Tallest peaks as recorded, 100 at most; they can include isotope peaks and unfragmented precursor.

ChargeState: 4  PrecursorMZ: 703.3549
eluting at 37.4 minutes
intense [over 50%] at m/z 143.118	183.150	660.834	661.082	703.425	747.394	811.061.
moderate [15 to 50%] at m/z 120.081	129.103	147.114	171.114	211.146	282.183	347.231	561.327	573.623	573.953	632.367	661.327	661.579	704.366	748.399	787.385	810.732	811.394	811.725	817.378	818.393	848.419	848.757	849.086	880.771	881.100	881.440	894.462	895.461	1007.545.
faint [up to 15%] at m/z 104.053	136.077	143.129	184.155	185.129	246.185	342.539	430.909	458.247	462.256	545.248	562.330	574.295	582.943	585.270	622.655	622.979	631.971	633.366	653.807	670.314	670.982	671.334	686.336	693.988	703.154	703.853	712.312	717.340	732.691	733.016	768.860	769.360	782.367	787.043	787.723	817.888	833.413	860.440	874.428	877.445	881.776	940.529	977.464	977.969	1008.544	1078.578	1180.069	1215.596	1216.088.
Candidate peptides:
1) GLPLAYNKDMQEDKEALFDAVDTVK: 99%
PTMs: none; Precursor error: +2.2 ppm; Intensity explained: 71%; Backbone bonds with an ion: 16 of 24; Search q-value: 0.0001; From protein: Argininosuccinate lyase (argH, A0A1M6E606); Precursor neutral mass: 2809.390 Da
Peak annotations:
mz,ion
104.053,imm M
120.081,imm F
129.103,y1-H2O
136.077,imm Y
143.118,a2
147.114,y1
171.114,b2
183.150,int(LP-CO)
184.155,int(LP-CO) M+1
185.129,int(LA)
211.146,int(LP)
246.185,y2
282.183,int(PLA)
347.231,y3
462.256,y4
561.327,y5
562.330,y5 M+1
632.367,y6
633.366,y6 M+1
660.834,y23++++
661.082,y23++++ M+1
661.327,y23++++ M+2
661.579,y23++++ M+3
732.691,y19+++
747.394,y7
748.399,y7 M+1
787.043,y20+++
787.385,y20+++ M+1
787.723,y20+++ M+2
810.732,y21+++
811.061,y21+++ M+1
811.394,y21+++ M+2
811.725,y21+++ M+3
848.419,y22+++
848.757,y22+++ M+1
849.086,y22+++ M+2
877.445,y8-NH3
880.771,y23+++
881.100,y23+++ M+1
881.440,y23+++ M+2
881.776,y23+++ M+3
894.462,y8
895.461,y8 M+1
977.464,y17++
977.969,y17++ M+1
1007.545,y9
1008.544,y9 M+1
1078.578,y10
1180.069,y20++
1215.596,y21++
1216.088,y21++ M+1

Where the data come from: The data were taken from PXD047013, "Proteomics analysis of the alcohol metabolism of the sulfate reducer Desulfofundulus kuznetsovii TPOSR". This sample is of Desulfofundulus sp. TPOSR origin. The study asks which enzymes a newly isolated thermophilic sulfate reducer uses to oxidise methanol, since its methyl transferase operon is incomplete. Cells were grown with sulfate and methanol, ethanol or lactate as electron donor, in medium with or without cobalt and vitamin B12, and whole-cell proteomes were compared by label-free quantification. Cell pellets sonicated in Tris-HCl, reduced (DTT), denatured (urea), alkylated (acrylamide), protein aggregation capture on magnetic beads, trypsin digestion, C8 cleanup; nanoLC C18 50 min gradient, Orbitrap Exploris 480 MS/MS, label-free quantification. Proteolytic enzyme: trypsin. The peptide ions were fragmented by HCD; the mass spectrometer was Orbitrap Exploris 480.